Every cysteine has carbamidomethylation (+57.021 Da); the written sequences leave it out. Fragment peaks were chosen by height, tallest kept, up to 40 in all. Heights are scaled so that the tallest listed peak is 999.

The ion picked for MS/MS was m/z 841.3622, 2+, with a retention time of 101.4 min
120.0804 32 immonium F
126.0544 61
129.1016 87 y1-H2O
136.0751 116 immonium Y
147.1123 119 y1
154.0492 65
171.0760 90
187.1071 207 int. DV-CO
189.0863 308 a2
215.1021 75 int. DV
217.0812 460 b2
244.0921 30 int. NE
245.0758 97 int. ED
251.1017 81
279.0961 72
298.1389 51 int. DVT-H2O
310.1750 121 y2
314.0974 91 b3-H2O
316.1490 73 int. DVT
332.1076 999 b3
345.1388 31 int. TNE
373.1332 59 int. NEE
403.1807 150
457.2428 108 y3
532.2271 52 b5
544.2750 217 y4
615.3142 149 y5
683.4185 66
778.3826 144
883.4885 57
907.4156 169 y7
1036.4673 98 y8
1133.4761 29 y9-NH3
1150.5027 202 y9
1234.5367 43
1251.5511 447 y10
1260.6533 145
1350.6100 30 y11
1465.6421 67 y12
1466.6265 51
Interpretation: SEDVTNEEYASFYK [firm, 99%]
Formula: C74H104N16O29
Calculated mass: 1680.7155 Da
Precursor error: -3.4 ppm
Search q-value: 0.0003
Precursor neutral mass: 1680.710 Da

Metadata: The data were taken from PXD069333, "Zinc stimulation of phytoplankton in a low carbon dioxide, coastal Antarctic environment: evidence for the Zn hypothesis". Sample details: organism: marine phytoplankton community (marine metagenome); material: seawater particulate biomass on GFF filter; setting: coastal Antarctic surface ocean, shipboard incubation. Proteolytic enzyme: trypsin. Acquisition was done on Orbitrap Fusion.